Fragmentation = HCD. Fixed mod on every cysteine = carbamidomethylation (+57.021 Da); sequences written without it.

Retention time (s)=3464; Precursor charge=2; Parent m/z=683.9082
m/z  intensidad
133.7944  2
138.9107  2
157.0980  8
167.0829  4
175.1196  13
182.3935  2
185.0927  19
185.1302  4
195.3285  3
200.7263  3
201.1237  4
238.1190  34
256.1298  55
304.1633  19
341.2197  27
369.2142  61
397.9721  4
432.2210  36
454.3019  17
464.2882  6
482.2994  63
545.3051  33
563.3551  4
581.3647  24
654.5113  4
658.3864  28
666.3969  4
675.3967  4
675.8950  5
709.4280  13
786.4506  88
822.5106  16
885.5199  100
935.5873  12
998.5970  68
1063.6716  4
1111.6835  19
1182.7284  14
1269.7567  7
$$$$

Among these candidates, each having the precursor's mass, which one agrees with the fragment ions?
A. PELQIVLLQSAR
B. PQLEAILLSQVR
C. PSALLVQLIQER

C; PSALLVQLIQER.

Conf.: high, 99%
Ion assignments:
  885.5199 y7
  786.4506 y6
  998.5970 y8
  482.2994 b5
  369.2142 b4
  256.1298 b3
  432.2210 y3
  238.1190 b3-H2O
  545.3051 y4
  658.3864 y5
  341.2197 a4
  581.3647 b6
  185.0927 b2
  304.1633 y2
  1111.6835 y9
  454.3019 a5
  822.5106 b8
  1182.7284 y10
  175.1196 y1
  709.4280 b7
  935.5873 b9
  157.0980 a2
  1269.7567 y11
  464.2882 b5-H2O
  675.8950 precursor-NH3++ M+1
  563.3551 b6-H2O
  675.3967 precursor-NH3++
  185.1302 int(AL)
  167.0829 b2-H2O